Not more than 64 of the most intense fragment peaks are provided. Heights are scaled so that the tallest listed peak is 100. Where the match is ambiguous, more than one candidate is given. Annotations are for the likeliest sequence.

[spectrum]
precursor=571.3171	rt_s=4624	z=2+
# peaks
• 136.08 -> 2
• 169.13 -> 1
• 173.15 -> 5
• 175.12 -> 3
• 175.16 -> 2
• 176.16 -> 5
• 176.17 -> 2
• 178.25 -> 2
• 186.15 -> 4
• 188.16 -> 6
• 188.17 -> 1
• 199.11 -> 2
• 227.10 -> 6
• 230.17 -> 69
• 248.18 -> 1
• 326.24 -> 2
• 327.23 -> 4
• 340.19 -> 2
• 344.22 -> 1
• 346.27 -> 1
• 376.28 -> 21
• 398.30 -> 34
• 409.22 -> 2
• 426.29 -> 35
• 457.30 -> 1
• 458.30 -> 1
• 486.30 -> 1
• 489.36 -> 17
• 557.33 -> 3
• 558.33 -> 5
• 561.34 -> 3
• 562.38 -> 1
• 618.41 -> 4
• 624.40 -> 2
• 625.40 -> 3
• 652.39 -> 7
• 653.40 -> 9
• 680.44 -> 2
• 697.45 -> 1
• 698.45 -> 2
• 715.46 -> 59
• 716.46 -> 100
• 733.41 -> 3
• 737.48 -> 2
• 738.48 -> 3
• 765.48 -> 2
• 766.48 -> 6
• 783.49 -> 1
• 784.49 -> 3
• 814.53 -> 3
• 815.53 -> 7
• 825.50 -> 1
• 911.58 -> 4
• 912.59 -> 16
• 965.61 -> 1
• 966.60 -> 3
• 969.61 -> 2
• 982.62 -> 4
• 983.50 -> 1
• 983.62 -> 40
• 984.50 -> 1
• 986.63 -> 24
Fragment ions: -
Top hit: none found
Measured neutral mass: 1140.620 Da

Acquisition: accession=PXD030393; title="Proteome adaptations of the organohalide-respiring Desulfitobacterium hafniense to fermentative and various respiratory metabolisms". The sample was prepared from Desulfitobacterium hafniense DCB-2. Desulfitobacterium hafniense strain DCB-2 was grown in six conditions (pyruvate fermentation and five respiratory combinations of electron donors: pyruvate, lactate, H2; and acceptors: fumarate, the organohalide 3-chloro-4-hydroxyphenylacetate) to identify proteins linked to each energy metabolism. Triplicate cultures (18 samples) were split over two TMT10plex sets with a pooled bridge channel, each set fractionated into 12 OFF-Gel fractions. Sample details: strain: DCB-2; material: cells; extract: OFF-Gel peptide fraction; fraction: 07. Proteins were proteolysed with trypsin. The measurements used Orbitrap Fusion Lumos as the mass spectrometer and HCD for fragmentation.